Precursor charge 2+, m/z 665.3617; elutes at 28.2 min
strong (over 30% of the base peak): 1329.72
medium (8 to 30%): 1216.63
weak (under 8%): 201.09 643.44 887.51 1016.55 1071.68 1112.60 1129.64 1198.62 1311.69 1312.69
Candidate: AEIEEDKARRI
Posterior probability: 90%
Could also be: nothing close
PTMs: none
Formula: C55H96N18O20
Precursor error: +3.0 ppm
Explained intensity: 74%
Backbone bonds with an ion: 5 of 10
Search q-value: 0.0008
Source protein: DNA-dependent protein kinase catalytic subunit (PRKDC, P78527)
Precursor neutral mass: 1328.709 Da
Residues whose order the peaks leave open: A1-E2, E5-D6, K7-R10
Fragment annotation:
y5	643.44
y7	887.51
y8	1016.55
y9	1129.64
b2	201.09
b10	1198.62
y9-NH3	1112.60
parent	1329.72

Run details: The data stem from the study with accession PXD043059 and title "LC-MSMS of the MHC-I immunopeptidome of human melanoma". Species of origin: Homo sapiens. Sample details: extract: MHC class I immunoprecipitated peptides. Take into account that no protease digestion was applied to these peptides. The data come from orbitrap.